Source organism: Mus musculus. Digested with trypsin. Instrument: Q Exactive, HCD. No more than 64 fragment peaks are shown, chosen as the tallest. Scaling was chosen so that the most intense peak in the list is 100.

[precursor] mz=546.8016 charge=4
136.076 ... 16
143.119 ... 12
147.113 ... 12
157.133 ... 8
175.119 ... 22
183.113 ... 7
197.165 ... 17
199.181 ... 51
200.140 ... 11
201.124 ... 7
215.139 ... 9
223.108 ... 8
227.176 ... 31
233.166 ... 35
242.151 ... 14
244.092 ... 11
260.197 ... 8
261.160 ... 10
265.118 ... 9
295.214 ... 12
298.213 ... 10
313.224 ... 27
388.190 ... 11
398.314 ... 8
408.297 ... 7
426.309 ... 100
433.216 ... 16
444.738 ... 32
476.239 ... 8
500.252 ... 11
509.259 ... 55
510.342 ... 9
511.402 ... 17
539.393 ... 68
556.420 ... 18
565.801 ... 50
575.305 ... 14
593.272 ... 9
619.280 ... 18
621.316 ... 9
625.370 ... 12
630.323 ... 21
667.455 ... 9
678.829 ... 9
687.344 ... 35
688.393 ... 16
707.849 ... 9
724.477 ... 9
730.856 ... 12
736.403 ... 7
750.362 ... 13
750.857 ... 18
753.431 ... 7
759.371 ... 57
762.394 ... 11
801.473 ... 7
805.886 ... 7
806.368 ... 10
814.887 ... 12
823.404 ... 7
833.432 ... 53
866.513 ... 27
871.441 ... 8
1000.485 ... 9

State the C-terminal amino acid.
Arginine, R.

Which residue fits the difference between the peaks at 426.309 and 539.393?
The match is leucine or isoleucine (L/I): gap 113.084, residue mass 113.084.

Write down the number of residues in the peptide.
Number of residues: 20.

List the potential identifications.
KALLLQGSNEIELRGEGNSR
Est. probability: 99%

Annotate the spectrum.
y(1)+: 175.119
b(2)-NH3+: 183.113
LL-CO internal: 199.181
b(2)+: 200.140
LL internal: 227.176
LQ internal: 242.151
NE internal: 244.092
b(3)-H2O+: 295.214
ALL internal: 298.213
b(3)+: 313.224
a(4)+: 398.314
b(4)-H2O+: 408.297
b(4)+: 426.309
y(4)+: 433.216
y(8)++: 444.738
y(9)-H2O++: 500.252
y(9)++: 509.259
a(5)+: 511.402
b(5)+: 539.393
y(10)++: 565.801
y(6)+: 619.280
y(11)-H2O++: 621.316
y(11)++: 630.323
b(6)+: 667.455
y(12)-NH3++: 678.829
y(12)++: 687.344
b(7)+: 724.477
y(13)++: 730.856
y(14)-H2O++: 750.362
y(14)-NH3++: 750.857
y(14)++: 759.371
y(15)-NH3++: 814.887
y(15)++: 823.404
y(8)-NH3+: 871.441
y(9)-NH3+: 1000.485